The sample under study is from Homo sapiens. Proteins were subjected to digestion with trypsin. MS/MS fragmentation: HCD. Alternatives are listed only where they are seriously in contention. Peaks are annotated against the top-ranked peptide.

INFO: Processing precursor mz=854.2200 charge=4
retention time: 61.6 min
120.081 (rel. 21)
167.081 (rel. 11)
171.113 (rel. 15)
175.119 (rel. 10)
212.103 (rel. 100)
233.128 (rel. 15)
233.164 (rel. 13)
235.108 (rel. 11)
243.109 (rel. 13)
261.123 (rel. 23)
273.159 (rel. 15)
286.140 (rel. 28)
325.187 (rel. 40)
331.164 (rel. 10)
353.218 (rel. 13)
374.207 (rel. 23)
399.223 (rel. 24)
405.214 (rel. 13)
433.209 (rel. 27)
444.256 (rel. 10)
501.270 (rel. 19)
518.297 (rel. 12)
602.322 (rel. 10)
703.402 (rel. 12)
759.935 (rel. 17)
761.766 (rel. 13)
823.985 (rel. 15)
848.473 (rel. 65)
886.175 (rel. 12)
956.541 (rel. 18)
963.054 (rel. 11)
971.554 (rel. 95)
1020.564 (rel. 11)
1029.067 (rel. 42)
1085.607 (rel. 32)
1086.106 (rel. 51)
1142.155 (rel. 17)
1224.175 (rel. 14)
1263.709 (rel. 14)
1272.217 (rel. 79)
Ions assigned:
| m/z | ion |
|---|---|
| 120.081 | immonium F |
| 171.113 | b2 |
| 175.119 | y1 |
| 233.128 | internal PY-CO |
| 261.123 | internal PY |
| 286.140 | internal GLD |
| 374.207 | internal LPY |
| 399.223 | b4 |
| 433.209 | internal GLDF |
| 602.322 | internal PYLID |
| 703.402 | y12^2 |
| 759.935 | y13^2 |
| 761.766 | y20^3 |
| 823.985 | y14^2 |
| 848.473 | y22^3 |
| 886.175 | y23^3 |
| 963.054 | y17-NH3^2 |
| 971.554 | y17^2 |
| 1020.564 | y18-NH3^2 |
| 1029.067 | y18^2 |
| 1085.607 | y19^2 |
| 1086.106 | y19^2+i |
| 1142.155 | y20^2 |
| 1263.709 | y22-NH3^2 |
| 1272.217 | y22^2 |
Putative peptide: LGLDFPN(+0.98)LPYLIDGTHKITQSNAILRYIAR
Posterior probability: 0.85
Chemical formula: C157H249N41O44 | Monoisotopic mass: 3412.8507 Da | Error: +0.1 ppm | Share of listed intensity explained: 69% | Source protein: Glutathione S-transferase Mu 2 (GSTM2, P28161)